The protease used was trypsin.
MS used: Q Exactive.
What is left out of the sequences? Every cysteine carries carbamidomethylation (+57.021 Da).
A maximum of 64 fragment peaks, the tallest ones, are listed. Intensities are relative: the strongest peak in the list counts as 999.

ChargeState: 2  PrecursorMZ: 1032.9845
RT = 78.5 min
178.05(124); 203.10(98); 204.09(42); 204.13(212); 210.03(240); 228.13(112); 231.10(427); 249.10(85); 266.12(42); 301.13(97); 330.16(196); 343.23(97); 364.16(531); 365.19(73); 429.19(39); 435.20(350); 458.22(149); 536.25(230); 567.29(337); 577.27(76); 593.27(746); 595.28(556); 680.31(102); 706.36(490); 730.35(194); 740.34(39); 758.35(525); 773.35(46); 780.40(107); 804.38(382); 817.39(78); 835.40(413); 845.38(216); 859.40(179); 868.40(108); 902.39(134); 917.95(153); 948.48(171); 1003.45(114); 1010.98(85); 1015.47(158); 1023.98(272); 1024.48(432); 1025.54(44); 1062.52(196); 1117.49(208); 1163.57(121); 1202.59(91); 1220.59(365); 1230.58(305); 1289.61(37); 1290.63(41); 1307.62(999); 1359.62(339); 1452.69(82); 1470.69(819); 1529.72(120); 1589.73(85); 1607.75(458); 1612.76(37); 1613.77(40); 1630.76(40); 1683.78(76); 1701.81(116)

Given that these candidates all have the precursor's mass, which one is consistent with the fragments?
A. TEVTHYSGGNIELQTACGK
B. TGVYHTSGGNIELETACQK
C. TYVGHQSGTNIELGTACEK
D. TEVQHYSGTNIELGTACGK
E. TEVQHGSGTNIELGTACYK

Answer: D
Matched ions (b and y): 12 for A, 2 for B, 2 for C, 32 for D and 9 for E.

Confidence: near certain
Marked peaks: 204.13 y2, 364.16 y3, 435.20 y4, 536.25 y5, 593.27 y6, 706.36 y7, 835.40 y8, 948.48 y9, 1062.52 y10, 1163.57 y11, 1220.59 y12, 1307.62 y13, 1470.69 y14, 1607.75 y15, 804.38 y15++, 868.40 y16++, 917.95 y17++, 231.10 b2, 330.16 b3, 458.22 b4, 595.28 b5, 758.35 b6, 845.38 b7, 902.39 b8, 1003.45 b9, 1117.49 b10, 1230.58 b11, 1359.62 b12, 680.31 b12++, 1529.72 b14, 1630.76 b15, 1701.81 b16, 817.39 y8-H2O, 1202.59 y12-H2O, 1289.61 y13-H2O, 1452.69 y14-H2O, 1589.73 y15-H2O, 859.40 y16-H2O++, 577.27 b5-H2O, 740.34 b6-H2O, 1612.76 b15-H2O, 1683.78 b16-H2O, 203.10 a2, 567.29 a5, 730.35 a6, 1023.98 precursor-H2O++, 1024.48 precursor-NH3++, 228.13 int VQ, 266.12 int QH, 301.13 int HY, 365.19 int VQH, 429.19 int QHY, 1290.63 y13-H2O 13C, 1613.77 b15-H2O 13C